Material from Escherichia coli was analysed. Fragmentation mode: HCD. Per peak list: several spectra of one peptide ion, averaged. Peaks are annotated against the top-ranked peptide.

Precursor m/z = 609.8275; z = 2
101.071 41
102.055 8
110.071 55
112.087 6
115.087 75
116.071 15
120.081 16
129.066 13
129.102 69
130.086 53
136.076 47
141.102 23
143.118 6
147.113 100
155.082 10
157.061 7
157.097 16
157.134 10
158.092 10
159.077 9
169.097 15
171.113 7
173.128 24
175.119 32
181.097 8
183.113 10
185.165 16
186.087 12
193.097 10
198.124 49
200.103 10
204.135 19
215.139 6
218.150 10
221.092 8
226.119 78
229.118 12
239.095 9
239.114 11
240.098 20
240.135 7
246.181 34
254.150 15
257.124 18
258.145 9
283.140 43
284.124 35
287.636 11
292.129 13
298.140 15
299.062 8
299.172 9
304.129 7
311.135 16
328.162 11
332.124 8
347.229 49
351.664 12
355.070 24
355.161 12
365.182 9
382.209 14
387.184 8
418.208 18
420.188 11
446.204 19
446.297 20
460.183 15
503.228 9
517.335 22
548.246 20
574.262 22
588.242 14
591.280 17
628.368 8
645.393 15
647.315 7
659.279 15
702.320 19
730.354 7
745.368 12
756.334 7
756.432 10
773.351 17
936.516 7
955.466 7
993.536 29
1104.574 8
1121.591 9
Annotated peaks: 147.113 y1 | 246.181 y2 | 347.229 y3 | 446.297 y4 | 517.335 y5 | 645.393 y6 | 936.516 y8 | 993.536 y9 | 1121.591 y10 | 226.119 b2 | 283.140 b3 | 446.204 b4 | 574.262 b5 | 702.320 b6 | 773.351 b7 | 129.102 y1-H2O | 130.086 y1-NH3 | 628.368 y6-NH3 | 756.432 y7-NH3 | 1104.574 y10-NH3 | 756.334 b7-NH3 | 955.466 b9-H2O | 198.124 a2 | 418.208 a4 | 745.368 a7 | 299.172 int(QAV) | 328.162 int(QQA) | 420.188 int(YQQ) | 101.071 Imm-Q | 136.076 Imm-Y
Best hit: PQGYQQAVTVK
ID confidence: 0.99
Modifications: none
Elemental formula: C54H87N15O17
Share of listed intensity explained: 49%
Bond coverage: 10 of 10
Protein: Outer membrane protein assembly factor BamC (bamC, P0A903)
Position in protein: 167-177
Taxon: Escherichia coli